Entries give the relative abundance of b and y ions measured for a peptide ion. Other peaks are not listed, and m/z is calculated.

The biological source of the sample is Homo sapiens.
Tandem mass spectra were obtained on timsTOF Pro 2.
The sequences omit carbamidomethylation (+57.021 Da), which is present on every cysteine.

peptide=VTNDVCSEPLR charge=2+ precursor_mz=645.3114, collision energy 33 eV
<pre>
{201.123, 17} = b(2)
{288.203, 42} = y(2)
{385.256, 70} = y(3)
{430.193, 53} = b(4)
{514.298, 39} = y(4)
{529.262, 8} = b(5)
{601.330, 100} = y(5)
{761.361, 31} = y(6)
{776.324, 60} = b(7)
{860.429, 52} = y(7)
{975.456, 58} = y(8)
{1089.499, 59} = y(9)
{1190.547, 8} = y(10)
</pre>

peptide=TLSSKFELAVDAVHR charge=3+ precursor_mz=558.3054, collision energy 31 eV
<pre>
{241.645, 20} = y(4)(2+)
{312.178, 17} = y(2)
{348.693, 11} = y(6)(2+)
{411.246, 16} = y(3)
{453.750, 6} = b(8)(2+)
{482.283, 34} = y(4)
{489.269, 26} = b(9)(2+)
{517.298, 5} = b(5)
{597.310, 100} = y(5)
{642.857, 17} = y(11)(2+)
{664.366, 18} = b(6)
{686.373, 19} = y(12)(2+)
{696.379, 62} = y(6)
{729.889, 4} = y(13)(2+)
{767.416, 21} = y(7)
{793.409, 12} = b(7)
{880.500, 4} = y(8)
{906.493, 10} = b(8)
{977.530, 6} = b(9)
{1009.543, 23} = y(9)
{1156.611, 14} = y(10)
</pre>

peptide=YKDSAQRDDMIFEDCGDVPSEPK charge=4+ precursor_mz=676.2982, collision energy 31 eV
<pre>
{244.166, 49} = y(2)
{407.193, 46} = b(3)
{460.240, 46} = y(4)
{540.241, 49} = b(9)(2+)
{557.293, 100} = y(5)
{605.761, 81} = b(10)(2+)
{616.759, 62} = y(11)(2+)
{656.361, 12} = y(6)
{662.304, 53} = b(11)(2+)
{735.838, 10} = b(12)(2+)
{771.388, 43} = y(7)
{800.359, 43} = b(13)(2+)
{1023.912, 22} = b(17)(2+)
{1073.446, 45} = b(18)(2+)
{1103.467, 31} = y(10)
{1232.510, 14} = y(11)
</pre>

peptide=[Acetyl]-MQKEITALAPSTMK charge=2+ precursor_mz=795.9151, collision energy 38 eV
<pre>
{379.201, 14} = y(3)
{430.212, 36} = b(3)
{466.233, 26} = y(4)
{559.254, 34} = b(4)
{563.286, 100} = y(5)
{634.323, 50} = y(6)
{672.339, 28} = b(5)
{747.407, 36} = y(7)
{773.386, 39} = b(6)
{818.444, 34} = y(8)
{919.492, 36} = y(9)
{1028.545, 27} = b(9)
{1032.576, 19} = y(10)
{1161.618, 30} = y(11)
{1212.629, 7} = b(11)
</pre>

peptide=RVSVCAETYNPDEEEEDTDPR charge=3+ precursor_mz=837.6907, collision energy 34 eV
<pre>
{272.172, 69} = y(2)
{452.221, 100} = b(8)(2+)
{590.774, 95} = b(10)(2+)
{602.308, 35} = b(5)
{603.273, 41} = y(5)
{666.265, 99} = y(11)(2+)
{673.345, 12} = b(6)
{732.316, 25} = y(6)
{761.336, 34} = b(13)(2+)
{802.388, 22} = b(7)
{861.358, 24} = y(7)
{903.435, 14} = b(8)
{990.401, 11} = y(8)
{1066.499, 53} = b(9)
{1120.450, 35} = b(19)(2+)
{1180.542, 12} = b(10)
{1234.471, 61} = y(10)
{1331.523, 62} = y(11)
{1521.664, 24} = b(13)
</pre>

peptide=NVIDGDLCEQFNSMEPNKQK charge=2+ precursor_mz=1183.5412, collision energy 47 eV
<pre>
{214.119, 52} = b(2)
{403.266, 100} = y(3)
{614.278, 48} = b(6)
{614.362, 42} = y(5)
{961.477, 29} = y(8)
{1016.435, 42} = b(9)
</pre>

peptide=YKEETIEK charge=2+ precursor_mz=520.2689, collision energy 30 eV
<pre>
{276.155, 31} = y(2)
{292.166, 41} = b(2)
{389.239, 67} = y(3)
{421.208, 33} = b(3)
{490.287, 9} = y(4)
{550.251, 59} = b(4)
{619.330, 100} = y(5)
{651.298, 49} = b(5)
{748.372, 63} = y(6)
{876.467, 20} = y(7)
</pre>

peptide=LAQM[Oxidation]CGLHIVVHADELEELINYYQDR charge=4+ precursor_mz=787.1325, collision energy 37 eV
<pre>
{290.146, 31} = y(2)
{313.187, 13} = b(3)
{418.204, 24} = y(3)
{429.691, 61} = y(6)(2+)
{486.233, 45} = y(7)(2+)
{570.289, 16} = b(10)(2+)
{581.268, 55} = y(4)
{620.253, 19} = b(5)
{688.352, 15} = b(12)(2+)
{723.871, 15} = b(13)(2+)
{744.331, 82} = y(5)
{781.384, 8} = b(14)(2+)
{790.359, 29} = b(7)
{845.906, 32} = b(15)(2+)
{850.394, 16} = y(13)(2+)
{858.374, 100} = y(6)
{902.448, 19} = b(16)(2+)
{927.418, 41} = b(8)
{954.442, 15} = y(15)(2+)
{966.969, 43} = b(17)(2+)
{971.458, 39} = y(7)
{1031.490, 82} = b(18)(2+)
{1053.510, 17} = y(17)(2+)
{1084.542, 7} = y(8)
{1088.032, 30} = b(19)(2+)
{1178.582, 7} = y(19)(2+)
{1201.596, 33} = b(21)(2+)
{1235.124, 44} = y(20)(2+)
{1238.638, 15} = b(11)
{1375.697, 41} = b(12)
{1428.688, 15} = b(24)(2+)
{1561.761, 8} = b(14)
{1699.781, 33} = y(13)
</pre>

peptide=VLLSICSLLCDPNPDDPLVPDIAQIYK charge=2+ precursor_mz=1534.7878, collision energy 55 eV
<pre>
{551.319, 100} = y(4)
{622.356, 52} = y(5)
{947.520, 18} = y(8)
{999.591, 21} = b(9)
{1046.588, 64} = y(9)
{1256.725, 57} = y(11)
{1274.648, 38} = b(11)
{1583.832, 41} = y(14)
</pre>